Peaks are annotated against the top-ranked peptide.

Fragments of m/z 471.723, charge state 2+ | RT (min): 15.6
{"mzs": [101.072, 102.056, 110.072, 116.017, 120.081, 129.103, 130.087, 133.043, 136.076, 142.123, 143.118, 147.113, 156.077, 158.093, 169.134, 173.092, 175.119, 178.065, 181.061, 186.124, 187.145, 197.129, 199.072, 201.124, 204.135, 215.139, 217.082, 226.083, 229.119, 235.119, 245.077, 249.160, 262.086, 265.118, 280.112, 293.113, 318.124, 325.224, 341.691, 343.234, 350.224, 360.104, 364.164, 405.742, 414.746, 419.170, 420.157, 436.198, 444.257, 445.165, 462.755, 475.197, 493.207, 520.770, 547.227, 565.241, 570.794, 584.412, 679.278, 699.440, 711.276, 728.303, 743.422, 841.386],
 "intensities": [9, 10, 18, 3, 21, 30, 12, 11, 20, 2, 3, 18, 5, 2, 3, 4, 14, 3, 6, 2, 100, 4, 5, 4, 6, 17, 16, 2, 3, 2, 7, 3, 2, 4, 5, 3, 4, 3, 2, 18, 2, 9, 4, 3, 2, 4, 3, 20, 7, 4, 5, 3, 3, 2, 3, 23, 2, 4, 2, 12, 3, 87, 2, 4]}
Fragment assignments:
- 102.06: imm E
- 133.04: imm C(cam)
- 136.08: imm Y
- 158.09: y1-NH3
- 175.12: y1
- 187.15: a2
- 197.13: b2-H2O
- 215.14: b2
- 262.09: int(TC(+57.02))
- 265.12: int(YE-CO)
- 293.11: int(YE)
- 318.12: y2-NH3
- 419.17: y3-NH3
- 436.20: y3
- 547.23: y4-H2O
- 565.24: y4
- 711.28: y5-NH3
- 728.30: y5
- 841.39: y6
Top hit: TLYETC(+57.02)R (confident)
Modified residues: carbamidomethylation on C6
Formula: C39H63N11O14S
Theoretical neutral mass: 941.4277 Da
Matched intensity: 54%
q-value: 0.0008
Measured neutral mass: 941.431 Da
Order not fixed by the main ion series: T5-C6

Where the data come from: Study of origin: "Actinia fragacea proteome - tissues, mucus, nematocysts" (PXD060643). Origin (species): Actinia fragacea. Conditions of this sample: extract: SDT buffer protein extract, trypsin digest. For digestion, trypsin was used. The peptide ions were fragmented by HCD; the mass spectrometer was Q Exactive HF.